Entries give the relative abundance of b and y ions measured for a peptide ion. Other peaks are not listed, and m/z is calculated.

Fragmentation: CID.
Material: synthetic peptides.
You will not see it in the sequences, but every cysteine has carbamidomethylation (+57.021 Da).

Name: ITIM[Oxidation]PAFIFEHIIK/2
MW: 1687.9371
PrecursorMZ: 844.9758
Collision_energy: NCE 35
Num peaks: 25
328.223 1 b3
373.281 1 y3
475.258 11 b4
510.340 4 y4
607.850 11 y10^2
639.382 4 y5
643.348 2 b6
658.839 3 b11^2
681.368 31 y11^2
715.381 3 b12^2
737.910 22 y12^2
771.923 4 b13^2
786.451 12 y6
788.434 10 y13^2
790.417 3 b7
899.535 12 y7
903.501 2 b8
1046.603 10 y8
1117.641 4 y9
1214.693 100 y10
1316.671 2 b11
1361.729 7 y11
1429.755 3 b12
1474.813 1 y12
1542.839 3 b13

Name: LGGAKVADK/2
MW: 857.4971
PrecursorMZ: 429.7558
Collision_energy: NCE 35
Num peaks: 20
147.113 19 y1
171.113 8 b2
228.134 6 b3
262.140 11 y2
280.674 2 y5^2
299.171 7 b4
316.192 3 y6^2
333.177 10 y3
344.703 43 y7^2
356.703 2 b8^2
373.214 100 y8^2
427.266 2 b5
432.245 1 y4
526.335 7 b6
560.340 13 y5
597.372 10 b7
631.377 4 y6
688.399 18 y7
712.399 49 b8
745.420 24 y8

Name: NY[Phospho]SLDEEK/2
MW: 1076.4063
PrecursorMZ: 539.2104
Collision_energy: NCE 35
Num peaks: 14
276.155 9 y2
317.158 2 y5^2
358.080 57 b2
405.198 14 y3
445.112 8 b3
482.189 6 y7^2
520.225 29 y4
558.196 4 b4
633.309 16 y5
673.223 13 b5
720.341 100 y6
802.266 7 b6
931.308 5 b7
963.371 13 y7

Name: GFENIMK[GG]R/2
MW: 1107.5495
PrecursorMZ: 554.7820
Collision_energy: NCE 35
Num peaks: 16
175.119 12 y1
205.097 17 b2
334.140 7 b3
388.216 2 y5^2
417.257 37 y2
448.183 10 b4
452.737 26 y6^2
467.726 1 b7^2
526.271 36 y7^2
548.297 100 y3
561.267 9 b5
661.381 25 y4
692.307 8 b6
775.424 50 y5
904.467 16 y6
934.445 18 b7

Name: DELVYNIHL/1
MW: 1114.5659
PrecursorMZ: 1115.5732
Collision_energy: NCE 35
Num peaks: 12
358.161 11 b3
382.245 6 y3
457.229 12 b4
496.288 12 y4
620.293 7 b5
659.351 37 y5
734.336 18 b6
758.420 10 y6
847.420 73 b7
871.504 19 y7
984.479 100 b8
1000.546 22 y8

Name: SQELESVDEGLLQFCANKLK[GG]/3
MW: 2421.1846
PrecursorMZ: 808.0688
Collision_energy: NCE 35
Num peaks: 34
261.156 18 y1
308.692 2 y4^2
345.140 38 b3
374.240 18 y2
424.226 4 y6^2
458.225 23 b4
497.761 7 y7^2
502.335 10 y3
561.790 6 y8^2
587.267 26 b5
616.378 13 y4
618.332 10 y9^2
674.299 10 b6
687.415 18 y5
703.385 20 y11^2
767.906 8 y12^2
773.368 15 b7
825.419 100 y13^2
847.445 20 y6
874.954 21 y14^2
888.395 5 b8
994.514 27 y7
1017.437 7 b9
1024.983 6 b18^2
1074.459 5 b10
1081.525 20 b19^2
1122.572 12 y8
1187.543 5 b11
1235.656 5 y9
1300.627 3 b12
1405.762 3 y11
1428.685 3 b13
1534.805 2 y12
1575.754 5 b14

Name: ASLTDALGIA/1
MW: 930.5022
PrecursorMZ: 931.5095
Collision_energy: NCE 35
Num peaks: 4
559.272 3 b6
672.356 11 b7
729.378 17 b8
842.462 100 b9

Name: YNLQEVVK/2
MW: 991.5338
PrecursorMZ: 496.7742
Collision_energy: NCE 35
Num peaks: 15
147.113 5 y1
246.181 8 y2
278.114 51 b2
345.250 6 y3
358.221 4 y6^2
391.198 13 b3
415.243 1 y7^2
474.292 22 y4
519.256 3 b4
602.351 41 y5
648.299 2 b5
715.435 100 y6
747.367 4 b6
829.478 28 y7
846.436 9 b7

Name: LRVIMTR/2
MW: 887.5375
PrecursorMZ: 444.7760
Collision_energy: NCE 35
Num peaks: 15
175.119 30 y1
260.649 2 y4^2
270.192 26 b2
276.167 5 y2
307.196 2 b5^2
357.720 4 b6^2
369.261 8 b3
388.234 16 y6^2
407.207 25 y3
482.345 15 b4
520.291 34 y4
613.385 38 b5
619.360 100 y5
714.433 37 b6
775.461 2 y6

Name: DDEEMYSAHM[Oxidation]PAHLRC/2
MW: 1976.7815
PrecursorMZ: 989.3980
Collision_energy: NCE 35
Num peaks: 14
448.234 10 y3
585.293 14 y4
745.328 10 y12^2
753.382 100 y6
809.850 10 y13^2
874.371 48 y14^2
900.418 81 y7
931.885 48 y15^2
941.319 5 b8
1037.477 19 y8
1078.378 29 b9
1108.514 10 y9
1195.546 14 y10
1225.414 38 b10